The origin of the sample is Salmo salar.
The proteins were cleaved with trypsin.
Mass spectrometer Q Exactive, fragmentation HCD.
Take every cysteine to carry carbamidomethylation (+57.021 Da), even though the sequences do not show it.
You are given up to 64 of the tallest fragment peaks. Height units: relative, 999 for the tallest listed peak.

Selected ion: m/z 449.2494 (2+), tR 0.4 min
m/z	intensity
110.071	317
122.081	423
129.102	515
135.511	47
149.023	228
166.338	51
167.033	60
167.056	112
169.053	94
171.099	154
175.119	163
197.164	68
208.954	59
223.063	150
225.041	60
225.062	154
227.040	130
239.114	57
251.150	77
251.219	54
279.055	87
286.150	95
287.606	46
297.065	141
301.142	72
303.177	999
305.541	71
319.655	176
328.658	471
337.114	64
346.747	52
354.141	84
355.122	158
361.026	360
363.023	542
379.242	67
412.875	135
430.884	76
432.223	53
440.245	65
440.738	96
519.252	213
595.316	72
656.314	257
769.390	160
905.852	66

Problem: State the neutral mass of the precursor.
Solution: Mass (neutral) 896.484 Da, computed as (m/z − 1.00728) × 2.

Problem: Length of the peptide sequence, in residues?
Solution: A total of 7 residues.

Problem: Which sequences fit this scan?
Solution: KLHTDQR [high, 99%]

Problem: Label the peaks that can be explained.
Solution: 110.071: imm. H | 175.119: y1 | 239.114: HT internal | 251.150: LH internal | 286.150: y2-NH3 | 303.177: y2 | 319.655: y5-H2O++ | 328.658: y5++ | 354.141: HTD internal | 379.242: b3 | 440.245: p-H2O++ | 440.738: p-NH3++ | 519.252: y4 | 595.316: b5 | 656.314: y5 | 769.390: y6

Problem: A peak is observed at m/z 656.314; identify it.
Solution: At m/z 656.314: y5, corresponding to the last 5 residues (HTDQR), charge 1+.

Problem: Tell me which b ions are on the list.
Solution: b3 and b5.

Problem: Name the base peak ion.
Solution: At m/z 303.177: y2, corresponding to the last 2 residues (QR), charge 1+.

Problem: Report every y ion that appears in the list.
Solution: y1, y2, y4, y5 and y6.